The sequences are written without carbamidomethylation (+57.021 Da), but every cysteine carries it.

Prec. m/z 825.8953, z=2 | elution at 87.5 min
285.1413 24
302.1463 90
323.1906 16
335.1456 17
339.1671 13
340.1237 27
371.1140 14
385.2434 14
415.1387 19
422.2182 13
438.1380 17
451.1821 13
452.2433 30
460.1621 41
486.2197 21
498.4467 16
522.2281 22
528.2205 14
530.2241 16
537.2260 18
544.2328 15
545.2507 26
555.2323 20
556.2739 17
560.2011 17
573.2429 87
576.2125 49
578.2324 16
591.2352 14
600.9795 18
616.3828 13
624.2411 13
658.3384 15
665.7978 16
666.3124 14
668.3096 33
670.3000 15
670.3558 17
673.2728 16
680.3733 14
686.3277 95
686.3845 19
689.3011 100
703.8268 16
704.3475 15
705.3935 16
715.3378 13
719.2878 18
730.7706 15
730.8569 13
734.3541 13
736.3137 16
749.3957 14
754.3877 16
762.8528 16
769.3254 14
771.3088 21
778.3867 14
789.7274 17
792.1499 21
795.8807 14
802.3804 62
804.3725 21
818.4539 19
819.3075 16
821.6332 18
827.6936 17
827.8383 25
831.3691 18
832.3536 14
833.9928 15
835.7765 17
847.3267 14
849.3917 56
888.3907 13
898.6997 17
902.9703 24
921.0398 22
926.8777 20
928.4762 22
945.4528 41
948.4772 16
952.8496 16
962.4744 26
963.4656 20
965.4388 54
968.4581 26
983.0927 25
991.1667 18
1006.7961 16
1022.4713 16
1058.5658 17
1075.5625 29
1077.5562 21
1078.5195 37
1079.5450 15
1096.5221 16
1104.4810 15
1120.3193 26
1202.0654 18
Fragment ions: 302.1463 y2, 576.2125 y4, 689.3011 y5, 802.3804 y6, 965.4388 y7, 1078.5195 y8, 460.1621 b4, 573.2429 b5, 686.3277 b6, 849.3917 b7, 962.4744 b8, 1075.5625 b9, 555.2323 b5-H2O, 668.3096 b6-H2O, 831.3691 b7-H2O, 832.3536 b7-NH3, 945.4528 b8-NH3, 545.2507 a5
Call: SEENILYLLCNPW
Probability: 90%
Backbone bonds with an ion: 7 of 12; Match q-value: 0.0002; Termini: one end was not made by the enzyme; Residues whose order the peaks leave open: S1-N4, C10-N11, P12-W13

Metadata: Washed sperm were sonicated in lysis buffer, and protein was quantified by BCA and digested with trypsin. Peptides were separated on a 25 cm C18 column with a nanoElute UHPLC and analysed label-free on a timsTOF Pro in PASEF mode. The sample: organism: Macaca fascicularis; material: sperm. The digest was prepared with trypsin. The data come from timsTOF Pro.